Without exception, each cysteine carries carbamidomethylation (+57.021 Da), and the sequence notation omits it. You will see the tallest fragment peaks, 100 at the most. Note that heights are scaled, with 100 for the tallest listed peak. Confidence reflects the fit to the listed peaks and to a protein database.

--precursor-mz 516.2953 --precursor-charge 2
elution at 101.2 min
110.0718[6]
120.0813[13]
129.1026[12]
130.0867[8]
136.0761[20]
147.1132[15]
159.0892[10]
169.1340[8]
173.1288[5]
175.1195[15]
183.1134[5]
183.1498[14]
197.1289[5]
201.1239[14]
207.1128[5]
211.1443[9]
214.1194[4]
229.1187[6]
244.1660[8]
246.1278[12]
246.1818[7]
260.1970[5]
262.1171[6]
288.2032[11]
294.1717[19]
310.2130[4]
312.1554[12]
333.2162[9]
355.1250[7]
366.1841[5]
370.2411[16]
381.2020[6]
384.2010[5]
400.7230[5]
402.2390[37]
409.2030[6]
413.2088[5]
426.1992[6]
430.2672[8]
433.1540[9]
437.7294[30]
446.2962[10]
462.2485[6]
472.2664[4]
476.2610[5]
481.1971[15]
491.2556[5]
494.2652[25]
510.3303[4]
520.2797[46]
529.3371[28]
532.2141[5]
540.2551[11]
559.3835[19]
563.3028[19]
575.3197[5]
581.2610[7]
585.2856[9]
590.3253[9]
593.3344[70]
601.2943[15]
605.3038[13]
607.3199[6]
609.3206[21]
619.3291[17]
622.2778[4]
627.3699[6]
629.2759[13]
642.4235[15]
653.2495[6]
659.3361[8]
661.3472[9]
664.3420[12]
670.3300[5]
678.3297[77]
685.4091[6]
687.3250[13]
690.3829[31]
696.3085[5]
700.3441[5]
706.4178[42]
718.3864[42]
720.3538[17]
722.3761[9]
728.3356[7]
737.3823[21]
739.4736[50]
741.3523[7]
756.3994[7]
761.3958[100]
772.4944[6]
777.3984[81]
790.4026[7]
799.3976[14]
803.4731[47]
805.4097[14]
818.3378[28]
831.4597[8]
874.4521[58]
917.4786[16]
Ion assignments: 147.1132: y1 +K, 494.2652: y4 +SLM[+15.9949], 593.3344: y5 +V, 706.4178: y6 +L, 803.4731: y7 +P, 402.2390: y7(2+), 229.1187: b2 +ID, 129.1026: y1-H2O, 130.0867: y1-NH3, 430.2672: y4-CH4SO, 529.3371: y5-CH4SO, 575.3197: y5-H2O, 642.4235: y6-CH4SO, 739.4736: y7-CH4SO, 370.2411: y7-CH4SO(2+), 201.1239: a2
Ranked matches:
#1 IDPLVSLM[+15.9949]K (very high)
Chemical formula: C46H82N10O14S
Backbone bonds with an ion: 5 of 8
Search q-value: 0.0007
Order not fixed by the main ion series: I1-D2, S6-M8
Probably mixed in: ASPVDMWVK/2 at m/z 516.76, with 246.1818: y2, 563.3028: y4, 678.3297: y5, 777.3984: y6, 874.4521: y7

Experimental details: Organisms in this study: Homo sapiens and Toxoplasma gondii RH. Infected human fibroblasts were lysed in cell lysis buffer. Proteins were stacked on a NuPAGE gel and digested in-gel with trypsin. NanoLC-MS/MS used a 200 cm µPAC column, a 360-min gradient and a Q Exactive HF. Sample conditions: strain: RH AP2XII-1 mAID / AP2XI-2 mAID; material: infected human foreskin fibroblast cells; genotype: AP2XII-1 and AP2XI-2 conditional double knockdown (auxin-inducible degron); treatment: indole-3-acetic acid (AP2 depletion); time: 48 h; medium: DMEM with 10% fetal bovine serum. The digesting enzyme was trypsin. Acquisition instrument: Q Exactive HF.